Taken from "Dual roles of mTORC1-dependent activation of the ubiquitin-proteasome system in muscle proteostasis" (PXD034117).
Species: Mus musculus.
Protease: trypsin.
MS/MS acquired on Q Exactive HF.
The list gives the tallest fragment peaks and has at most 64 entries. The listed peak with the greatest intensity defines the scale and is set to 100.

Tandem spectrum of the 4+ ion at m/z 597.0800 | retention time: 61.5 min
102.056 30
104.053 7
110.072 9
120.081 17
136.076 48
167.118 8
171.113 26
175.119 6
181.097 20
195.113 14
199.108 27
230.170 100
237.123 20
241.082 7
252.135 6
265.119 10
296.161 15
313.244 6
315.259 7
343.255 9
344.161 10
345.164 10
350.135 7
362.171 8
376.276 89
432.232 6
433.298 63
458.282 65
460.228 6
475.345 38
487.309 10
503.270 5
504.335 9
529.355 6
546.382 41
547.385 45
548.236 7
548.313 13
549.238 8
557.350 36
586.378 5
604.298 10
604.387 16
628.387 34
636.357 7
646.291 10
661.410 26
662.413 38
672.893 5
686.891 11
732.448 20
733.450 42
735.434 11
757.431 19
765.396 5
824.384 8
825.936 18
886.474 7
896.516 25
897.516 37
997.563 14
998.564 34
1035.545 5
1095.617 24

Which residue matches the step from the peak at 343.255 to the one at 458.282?
The residue mass of aspartate (D) is 115.027, which matches the gap of 115.027.

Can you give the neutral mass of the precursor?
It comes to 2384.291 Da, via (m/z − 1.00728) × 4.

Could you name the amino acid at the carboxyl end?
K, lysine.

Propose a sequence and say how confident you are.
  (tmt)-IDVAEEEK(tmt)YDMEVK(tmt), confident

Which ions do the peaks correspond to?
  102.06 Imm-E
  104.05 Imm-M
  136.08 Imm-Y
  230.17 tag ion
  315.26 a1
  343.26 b1
  376.28 y1
  458.28 b2
  475.35 y2
  529.36 a3
  557.35 b3
  586.38 y3-H2O
  604.39 y3
  628.39 b4
  636.36 int. K(tmt)YD
  686.89 b8²⁺
  735.43 y4
  757.43 b5
  765.40 int. EK(tmt)YD
  825.94 b10²⁺
  886.47 b6

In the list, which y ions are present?
y1, y2, y3 and y4.

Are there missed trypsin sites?
1 skipped, after K8.

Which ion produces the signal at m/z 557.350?
m/z 557.350, ion b3, the first 3 residues (IDV), charge 1+.